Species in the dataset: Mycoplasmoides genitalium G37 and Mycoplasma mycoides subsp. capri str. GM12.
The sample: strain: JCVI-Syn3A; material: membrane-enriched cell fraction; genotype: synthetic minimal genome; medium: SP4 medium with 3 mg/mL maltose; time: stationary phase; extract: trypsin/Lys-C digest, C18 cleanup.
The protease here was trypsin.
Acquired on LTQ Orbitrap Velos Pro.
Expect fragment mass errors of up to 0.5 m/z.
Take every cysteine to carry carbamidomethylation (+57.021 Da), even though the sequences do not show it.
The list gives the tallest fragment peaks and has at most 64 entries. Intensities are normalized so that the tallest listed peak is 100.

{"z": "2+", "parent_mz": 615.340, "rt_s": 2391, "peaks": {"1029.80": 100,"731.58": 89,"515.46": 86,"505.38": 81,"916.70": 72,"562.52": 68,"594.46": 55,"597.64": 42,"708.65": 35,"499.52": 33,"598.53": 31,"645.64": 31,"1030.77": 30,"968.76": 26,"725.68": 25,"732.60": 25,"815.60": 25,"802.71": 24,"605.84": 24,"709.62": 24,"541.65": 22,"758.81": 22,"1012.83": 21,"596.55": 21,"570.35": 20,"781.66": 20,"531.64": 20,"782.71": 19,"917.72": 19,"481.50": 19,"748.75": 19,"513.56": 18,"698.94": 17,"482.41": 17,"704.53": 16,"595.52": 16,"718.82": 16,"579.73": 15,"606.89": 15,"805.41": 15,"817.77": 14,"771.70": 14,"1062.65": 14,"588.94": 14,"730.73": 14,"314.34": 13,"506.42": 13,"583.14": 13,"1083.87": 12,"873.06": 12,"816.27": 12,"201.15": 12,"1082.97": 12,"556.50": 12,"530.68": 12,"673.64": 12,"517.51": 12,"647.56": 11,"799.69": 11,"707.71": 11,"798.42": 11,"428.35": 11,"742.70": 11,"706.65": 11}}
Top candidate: SILNALINEDK
Probability: 99%
Other contenders: none in contention
Modified residues: none; Bonds covered: 7 of 10; Protein: tRNA modification GTPase MnmE (mnmE, Q6MUE7); Location: 232-242
Ion assignments:
- 314.34: b3
- 428.35: b4
- 481.50: b5-H2O
- 499.52: b5
- 505.38: y4
- 506.42: y4 isotope
- 515.46: y9++
- 707.71: b7-H2O
- 708.65: b7-NH3
- 725.68: b7
- 731.58: y6
- 732.60: y6 isotope
- 802.71: y7
- 916.70: y8
- 917.72: y8 isotope
- 968.76: b9
- 1029.80: y9
- 1030.77: y9 isotope
- 1083.87: b10